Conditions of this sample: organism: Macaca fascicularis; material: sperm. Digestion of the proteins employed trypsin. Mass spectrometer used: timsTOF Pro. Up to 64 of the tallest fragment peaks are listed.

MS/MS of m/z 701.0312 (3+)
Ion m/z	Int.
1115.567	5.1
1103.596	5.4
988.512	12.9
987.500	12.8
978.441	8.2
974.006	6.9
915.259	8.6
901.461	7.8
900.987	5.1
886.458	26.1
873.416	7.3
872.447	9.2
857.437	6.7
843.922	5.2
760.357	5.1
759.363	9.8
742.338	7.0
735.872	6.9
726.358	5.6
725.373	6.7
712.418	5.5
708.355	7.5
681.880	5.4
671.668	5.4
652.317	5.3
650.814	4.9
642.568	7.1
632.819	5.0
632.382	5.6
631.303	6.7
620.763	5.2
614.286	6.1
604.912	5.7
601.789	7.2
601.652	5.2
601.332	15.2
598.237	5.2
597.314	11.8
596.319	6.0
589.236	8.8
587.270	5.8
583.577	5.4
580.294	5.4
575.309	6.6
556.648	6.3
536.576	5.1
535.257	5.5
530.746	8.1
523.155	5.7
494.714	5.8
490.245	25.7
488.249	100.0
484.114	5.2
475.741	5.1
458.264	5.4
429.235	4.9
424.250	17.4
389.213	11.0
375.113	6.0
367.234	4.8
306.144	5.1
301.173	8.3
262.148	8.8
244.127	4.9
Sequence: AGIFPGDTILETGEVIPPM(+15.99)K
Match probability: 0.90
Other possibilities: none
PTMs: oxidation on M19; Formula: C95H153N21O30S; Monoisotopic mass: 2100.0813 Da; Observed mass: 2100.072 Da; Residues the ladder does not order: A1-F4, P5-T8, L10-E11, G13-V15, P17-K20
Marked peaks: y4 = 488.249 | y5 = 601.332 | y5^2+ = 301.173 | y8 = 886.458 | y9 = 987.500 | b4 = 389.213 | b8 = 759.363 | b9 = 872.447 | y4-CH4SO = 424.250 | y9 13C = 988.512